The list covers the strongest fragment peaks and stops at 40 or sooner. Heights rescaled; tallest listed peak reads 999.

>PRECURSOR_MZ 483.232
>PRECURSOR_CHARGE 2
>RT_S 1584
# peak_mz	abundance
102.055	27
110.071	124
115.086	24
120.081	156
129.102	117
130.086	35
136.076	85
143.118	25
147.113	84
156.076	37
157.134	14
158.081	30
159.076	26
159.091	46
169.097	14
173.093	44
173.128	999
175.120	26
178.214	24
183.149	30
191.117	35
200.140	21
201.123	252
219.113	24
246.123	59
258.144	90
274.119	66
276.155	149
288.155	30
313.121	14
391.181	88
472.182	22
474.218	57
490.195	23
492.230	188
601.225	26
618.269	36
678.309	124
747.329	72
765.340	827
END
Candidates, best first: {"SLSWTDEK": "almost certain"}
Formula: C42H64N10O16; Share of listed intensity explained: 80%; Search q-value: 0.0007; Neutral mass: 964.449 Da
Peak identities:
  173.128 a(2)
  765.340 y(6)
  201.123 b(2)
  492.230 y(4)
  276.155 y(2)
  678.309 y(5)
  129.102 y(1)-H2O
  258.144 y(2)-H2O
  391.181 y(3)
  147.113 y(1)
  747.329 y(6)-H2O
  274.119 int. SW
  246.123 int. SW-CO
  474.218 y(4)-H2O
  159.091 imm(W)
  130.086 y(1)-NH3
  288.155 b(3)
  102.055 imm(E)
  490.195 int. SWTD

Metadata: Experimental condition: run type: standard; material: synthetic tryptic peptide pool. Data were collected with HCD fragmentation on Orbitrap Fusion ETD. These are synthetic peptides, not a digest.